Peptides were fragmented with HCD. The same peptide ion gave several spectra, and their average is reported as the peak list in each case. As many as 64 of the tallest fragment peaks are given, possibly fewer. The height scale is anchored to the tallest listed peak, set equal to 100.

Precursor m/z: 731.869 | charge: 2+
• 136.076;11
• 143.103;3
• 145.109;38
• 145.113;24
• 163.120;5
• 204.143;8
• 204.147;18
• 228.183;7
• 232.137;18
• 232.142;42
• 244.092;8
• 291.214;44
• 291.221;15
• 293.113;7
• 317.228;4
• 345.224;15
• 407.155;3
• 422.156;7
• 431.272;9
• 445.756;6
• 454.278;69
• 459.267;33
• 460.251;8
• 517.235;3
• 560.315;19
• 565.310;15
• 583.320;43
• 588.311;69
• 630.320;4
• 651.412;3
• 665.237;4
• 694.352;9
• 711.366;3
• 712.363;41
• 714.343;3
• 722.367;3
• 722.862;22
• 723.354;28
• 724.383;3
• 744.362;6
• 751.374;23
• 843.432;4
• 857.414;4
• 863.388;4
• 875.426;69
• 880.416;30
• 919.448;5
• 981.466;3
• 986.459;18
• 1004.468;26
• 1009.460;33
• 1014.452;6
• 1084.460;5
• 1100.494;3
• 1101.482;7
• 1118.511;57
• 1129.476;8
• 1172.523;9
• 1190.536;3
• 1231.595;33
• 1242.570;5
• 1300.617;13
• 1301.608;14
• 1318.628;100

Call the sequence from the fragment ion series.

The precursor ion (m/z 731.869, charge 2+) has a neutral mass of 1461.723 Da.

y ladder from the C-terminus, baseline water + proton = 19.018:
y1 291.214: +272.196 = K(+144.10)
y2 454.278: +163.064 = Y
y3 583.320: +129.042 = E
y4 712.363: +129.043 = E
y5 875.426: +163.063 = Y
y6 1004.468: +129.042 = E
y7 1118.511: +114.043 = N
y8 1231.595: +113.084 = L/I
Gap between the last y ion and the whole peptide (MH+): 231.14 = S with the terminal +144.10

b series read N-terminus first; origin at a proton (1.007):
b1 232.142: +231.135 = S with the terminal +144.10
b2 345.224: +113.082 = L/I
b3 459.267: +114.043 = N
b4 588.311: +129.044 = E
b5 751.374: +163.063 = Y
b6 880.416: +129.042 = E
b7 1009.460: +129.044 = E
b8 1172.523: +163.063 = Y
From the final b ion to the whole peptide (MH+ minus water): 272.20 = K(+144.10)

We match the spectrum to (itraq4)-SLNEYEEYK(itraq4), calculated mass 1461.723 Da. Telling L from I takes more than these masses.

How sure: high
What each peak is: 136.076 (imm. Y), 145.109 (intact tag), 204.147 (a1), 232.142 (b1), 244.092 (NE internal), 291.214 (y1), 293.113 (EY internal), 317.228 (a2), 345.224 (b2), 407.155 (NEY internal), 422.156 (EYE internal), 431.272 (a3), 454.278 (y2), 459.267 (b3), 560.315 (a4), 565.310 (y3-H2O), 583.320 (y3), 588.311 (b4), 694.352 (y4-H2O), 712.363 (y4), 722.862 (precursor-H2O(2+)), 723.354 (precursor-NH3(2+)), 751.374 (b5), 857.414 (y5-H2O), 863.388 (b6-NH3), 875.426 (y5), 880.416 (b6), 981.466 (a7), 986.459 (y6-H2O), 1004.468 (y6), 1009.460 (b7), 1100.494 (y7-H2O), 1101.482 (y7-NH3), 1118.511 (y7), 1172.523 (b8), 1231.595 (y8)